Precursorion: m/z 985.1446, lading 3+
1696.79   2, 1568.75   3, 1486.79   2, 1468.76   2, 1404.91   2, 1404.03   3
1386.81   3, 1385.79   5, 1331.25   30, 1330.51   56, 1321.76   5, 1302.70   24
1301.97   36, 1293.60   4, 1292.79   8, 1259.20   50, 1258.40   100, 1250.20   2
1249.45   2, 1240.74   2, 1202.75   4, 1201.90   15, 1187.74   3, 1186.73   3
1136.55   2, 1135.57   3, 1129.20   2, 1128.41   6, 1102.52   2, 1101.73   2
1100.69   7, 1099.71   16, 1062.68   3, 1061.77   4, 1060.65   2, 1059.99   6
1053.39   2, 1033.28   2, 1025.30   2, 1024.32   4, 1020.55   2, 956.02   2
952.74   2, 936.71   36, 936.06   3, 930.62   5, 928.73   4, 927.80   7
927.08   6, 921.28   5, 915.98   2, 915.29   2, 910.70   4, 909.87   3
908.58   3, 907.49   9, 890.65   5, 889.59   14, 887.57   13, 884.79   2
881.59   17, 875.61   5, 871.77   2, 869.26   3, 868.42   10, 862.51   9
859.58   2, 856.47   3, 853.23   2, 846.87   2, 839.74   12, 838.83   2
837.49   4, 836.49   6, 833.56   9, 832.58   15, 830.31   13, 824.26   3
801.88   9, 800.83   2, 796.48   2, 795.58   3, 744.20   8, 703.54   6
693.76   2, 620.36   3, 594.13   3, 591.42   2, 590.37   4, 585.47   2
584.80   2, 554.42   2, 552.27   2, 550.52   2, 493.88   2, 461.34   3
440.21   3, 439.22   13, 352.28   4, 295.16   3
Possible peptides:
1. [iTRAQ8plex]-GVEIEGPLSAQTNW[Dioxidation]DIAHM[Oxidation]ISGFE	70%
2. [iTRAQ8plex]-GVEIEGPLSAQTNW[Dioxidation]DIAH[Oxidation]MISGFE	15%
Precursor neutral mass: 2952.412 Da
Interpreted peaks, taking the likeliest candidate:
y2 +FE	295.16
y3 +G	352.28
y4 +S	439.22
y7 +HM[Oxidation]I	836.49
y8 +A	907.49
y9 +I	1020.55
y10 +D	1135.57
y13 +TNW[Dioxidation]	1568.75
y14 +Q	1696.79
y19(2+)	1061.77
b2 +[iTRAQ8plex]-GV	461.34
b3 +E	590.37
b4 +I	703.54
b5 +E	832.58
b6 +G	889.59
b8 +PL	1099.71
b9 +S	1186.73
b11 +AQ	1385.79
b12(2+) +T	744.20
b19(2+)	1201.90
b20(2+) +I	1258.40
b21(2+) +S	1301.97
b22(2+) +G	1330.51
b21-H2O(2+)	1292.79
y4 isotope	440.21
b3 isotope	591.42
b5 isotope	833.56
y7 isotope	837.49
b6 isotope	890.65
y8 isotope	908.58
b8 isotope	1100.69
y10 isotope	1136.55
b9 isotope	1187.74
b11 isotope	1386.81

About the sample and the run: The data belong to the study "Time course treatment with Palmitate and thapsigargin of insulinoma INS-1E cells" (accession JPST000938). The sample was obtained from Rattus rattus. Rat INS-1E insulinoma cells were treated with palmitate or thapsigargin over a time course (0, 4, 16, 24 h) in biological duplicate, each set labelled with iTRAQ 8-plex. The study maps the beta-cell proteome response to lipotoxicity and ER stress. Conditions of this sample: material: INS-1E insulinoma cells; strain: INS-1E. The protease used was trypsin. Instrument: LTQ Orbitrap Velos, CID. Fragment masses are of low resolution, good to about 0.5 m/z.